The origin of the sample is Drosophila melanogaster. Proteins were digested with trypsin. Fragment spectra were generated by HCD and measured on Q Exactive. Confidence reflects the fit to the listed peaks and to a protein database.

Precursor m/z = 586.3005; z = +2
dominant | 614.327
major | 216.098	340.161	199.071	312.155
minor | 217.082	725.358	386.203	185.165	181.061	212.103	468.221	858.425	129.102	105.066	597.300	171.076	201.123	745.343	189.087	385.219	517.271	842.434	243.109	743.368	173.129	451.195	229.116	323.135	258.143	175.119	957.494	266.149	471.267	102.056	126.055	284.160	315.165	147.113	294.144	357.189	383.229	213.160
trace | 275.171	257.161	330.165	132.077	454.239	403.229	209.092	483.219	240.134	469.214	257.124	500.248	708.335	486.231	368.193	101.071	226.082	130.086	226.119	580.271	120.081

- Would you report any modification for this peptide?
  No, none to report.

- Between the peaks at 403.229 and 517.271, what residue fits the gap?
  gap=114.042; residue=asparagine (N); residue mass=114.043

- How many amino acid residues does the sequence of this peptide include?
  10 residues.

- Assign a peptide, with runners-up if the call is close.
  ESIVEPNQQK
Conf.: 99%

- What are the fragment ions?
  101.071: immonium Q
102.056: a1
129.102: y1-H2O
130.086: y1-NH3
147.113: y1
189.087: a2
199.071: b2-H2O
217.082: b2
257.161: y2-H2O
258.143: y2-NH3
275.171: y2
312.155: b3-H2O
330.165: b3
340.161: int PNQ
385.219: y3-H2O
386.203: y3-NH3
403.229: y3
468.221: int PNQQ
500.248: y4-NH3
517.271: y4
597.300: y5-NH3
614.327: y5
725.358: y6-H2O
743.368: y6
842.434: y7

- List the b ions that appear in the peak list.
  b2 and b3.